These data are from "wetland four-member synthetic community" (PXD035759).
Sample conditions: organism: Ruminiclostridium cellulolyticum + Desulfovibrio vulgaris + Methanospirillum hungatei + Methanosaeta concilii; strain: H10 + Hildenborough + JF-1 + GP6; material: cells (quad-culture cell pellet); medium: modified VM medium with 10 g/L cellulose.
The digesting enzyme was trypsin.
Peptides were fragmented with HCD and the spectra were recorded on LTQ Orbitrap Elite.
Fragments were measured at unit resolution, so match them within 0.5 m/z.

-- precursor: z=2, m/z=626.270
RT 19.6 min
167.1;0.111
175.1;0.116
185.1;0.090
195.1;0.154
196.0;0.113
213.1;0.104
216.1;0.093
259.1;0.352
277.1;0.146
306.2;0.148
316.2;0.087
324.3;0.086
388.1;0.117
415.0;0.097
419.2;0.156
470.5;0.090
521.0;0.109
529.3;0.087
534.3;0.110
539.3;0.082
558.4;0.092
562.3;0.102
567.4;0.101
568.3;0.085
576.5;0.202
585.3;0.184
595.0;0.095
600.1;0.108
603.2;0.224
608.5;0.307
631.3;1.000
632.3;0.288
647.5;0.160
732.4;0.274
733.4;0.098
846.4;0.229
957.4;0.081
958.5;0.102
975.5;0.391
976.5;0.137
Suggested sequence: EM(+15.99)ENTPDLMR - confident
Elemental formula: C49H82N14O20S2 | Calculated mass: 1250.5271 Da | Source protein: Protein translocase subunit SecA (secA, B8I1Y5) | Organism: Ruminiclostridium cellulolyticum | Neutral mass: 1250.525 Da
Peak labels: 631.3 y5 | 975.5 y8 | 259.1 b2-18 | 632.3 y5 isotope | 732.4 y6 | 846.4 y7 | 603.2 b5-18 | 419.2 y3 | 306.2 y2 | 277.1 b2 | 976.5 y8 isotope | 388.1 b3-18 | 175.1 y1 | 534.3 y4 | 733.4 y6 isotope | 316.2 y5(2+) | 957.4 y8-18